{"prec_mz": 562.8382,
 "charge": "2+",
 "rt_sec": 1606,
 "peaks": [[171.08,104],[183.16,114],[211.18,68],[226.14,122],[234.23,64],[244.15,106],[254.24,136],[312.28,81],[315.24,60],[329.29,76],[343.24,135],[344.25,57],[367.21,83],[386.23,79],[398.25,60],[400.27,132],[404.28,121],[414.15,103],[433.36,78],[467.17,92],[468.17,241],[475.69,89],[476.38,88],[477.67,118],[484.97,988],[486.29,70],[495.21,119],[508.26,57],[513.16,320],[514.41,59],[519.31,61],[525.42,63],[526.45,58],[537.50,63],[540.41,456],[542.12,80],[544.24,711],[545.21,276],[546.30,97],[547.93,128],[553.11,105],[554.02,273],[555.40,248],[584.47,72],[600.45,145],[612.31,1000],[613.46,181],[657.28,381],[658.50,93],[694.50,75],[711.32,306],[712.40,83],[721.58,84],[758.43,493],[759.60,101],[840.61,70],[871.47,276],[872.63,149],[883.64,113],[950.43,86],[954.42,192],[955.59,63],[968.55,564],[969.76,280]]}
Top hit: [Carbamidomethyl]-VPLTGPVKEK
Est. probability: 70%
Other possibilities: something else (30%)
Labelled peaks: 226.14 is a2 | 254.24 is b2 | 329.29 is y6++ | 367.21 is b3 | 386.23 is y3-H2O | 404.28 is y3 | 468.17 is b4 | 484.97 is y9++ | 486.29 is y4-NH3 | 525.42 is b5 | 554.02 is precursor-H2O++ | 600.45 is y5 | 657.28 is y6 | 721.58 is b7 | 758.43 is y7 | 759.60 is y7 M+1 | 871.47 is y8 | 872.63 is y8 M+1 | 968.55 is y9

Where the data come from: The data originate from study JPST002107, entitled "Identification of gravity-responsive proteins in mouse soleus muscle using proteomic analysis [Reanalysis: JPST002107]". Organism of origin: Mus musculus. Protease for the digest: trypsin. Fragment spectra were generated by CID and measured on LTQ Orbitrap Elite. The fragment scans are low resolution (about ±0.5 m/z).